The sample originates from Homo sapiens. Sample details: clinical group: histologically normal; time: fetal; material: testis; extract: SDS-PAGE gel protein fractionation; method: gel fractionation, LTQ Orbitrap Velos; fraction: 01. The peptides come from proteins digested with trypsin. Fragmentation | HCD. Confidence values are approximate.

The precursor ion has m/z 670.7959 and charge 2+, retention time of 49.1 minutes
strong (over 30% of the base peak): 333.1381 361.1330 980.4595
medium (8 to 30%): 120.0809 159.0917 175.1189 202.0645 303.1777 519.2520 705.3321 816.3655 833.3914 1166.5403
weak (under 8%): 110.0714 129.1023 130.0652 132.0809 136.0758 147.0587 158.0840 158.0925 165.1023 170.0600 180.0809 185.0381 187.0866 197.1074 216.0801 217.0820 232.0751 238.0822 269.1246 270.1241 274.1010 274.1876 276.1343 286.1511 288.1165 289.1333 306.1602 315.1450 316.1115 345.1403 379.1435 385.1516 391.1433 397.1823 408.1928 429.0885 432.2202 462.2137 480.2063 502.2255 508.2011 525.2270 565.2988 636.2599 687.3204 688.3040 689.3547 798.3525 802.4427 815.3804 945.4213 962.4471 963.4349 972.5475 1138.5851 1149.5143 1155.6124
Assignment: (carb)-MWFQWSEQR, confident, 99%
Mods: carbamylation on the N-terminus | Calculated monoisotopic mass: 1339.5768 Da | Precursor mass error: +0.3 ppm | Taxon: Homo sapiens | Observed mass: 1339.577 Da | Stretches of unproven order: none
Peak labels: 175.1189 is y1 | 303.1777 is y2 | 432.2202 is y3 | 519.2520 is y4 | 705.3321 is y5 | 833.3914 is y6 | 980.4595 is y7 | 1166.5403 is y8 | 361.1330 is b2 | 508.2011 is b3 | 636.2599 is b4 | 158.0925 is y1-NH3 | 286.1511 is y2-NH3 | 502.2255 is y4-NH3 | 687.3204 is y5-H2O | 688.3040 is y5-NH3 | 815.3804 is y6-H2O | 816.3655 is y6-NH3 | 408.1928 is y6-H2O 2+ | 962.4471 is y7-H2O | 963.4349 is y7-NH3 | 1149.5143 is y8-NH3 | 147.0587 is a1 | 333.1381 is a2 | 480.2063 is a3 | 217.0820 is internal-SE | 276.1343 is internal-FQ | 315.1450 is internal-QW | 345.1403 is internal-SEQ | 462.2137 is internal-WFQ | 120.0809 is imm F | 159.0917 is imm W